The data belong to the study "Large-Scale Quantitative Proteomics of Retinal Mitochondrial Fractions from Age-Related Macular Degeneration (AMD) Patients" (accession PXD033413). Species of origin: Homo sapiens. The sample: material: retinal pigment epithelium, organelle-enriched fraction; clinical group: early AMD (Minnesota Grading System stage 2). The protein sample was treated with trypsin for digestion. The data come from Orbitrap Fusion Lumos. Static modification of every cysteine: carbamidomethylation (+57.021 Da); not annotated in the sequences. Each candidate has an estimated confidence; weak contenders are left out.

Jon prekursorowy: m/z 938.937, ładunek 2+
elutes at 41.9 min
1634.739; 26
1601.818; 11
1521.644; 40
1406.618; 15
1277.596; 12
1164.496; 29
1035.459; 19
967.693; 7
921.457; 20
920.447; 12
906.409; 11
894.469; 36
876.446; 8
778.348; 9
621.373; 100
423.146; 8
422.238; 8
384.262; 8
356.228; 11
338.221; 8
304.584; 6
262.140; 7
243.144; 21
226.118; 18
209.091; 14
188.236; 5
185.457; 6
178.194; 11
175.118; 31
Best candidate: NKIDELEEQCSEINR (confidence 99%)
PTMs: only the fixed ones
Explained intensity: 46%
Backbone bonds with an ion: 8 of 14
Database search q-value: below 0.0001
From protein: Homer protein homolog 2 (HOMER2, Q9NSB8)
Protein positions: 227-241
Stretches of unproven order: N1-K2, E5-L6, C10-N14
Peaks accounted for:
- 175.118: y(1)
- 778.348: y(6)
- 906.409: y(7)
- 1035.459: y(8)
- 1164.496: y(9)
- 1406.618: y(11)
- 1521.644: y(12)
- 1634.739: y(13)
- 243.144: b(2)
- 356.228: b(3)
- 226.118: b(2)-NH3
- 338.221: b(3)-H2O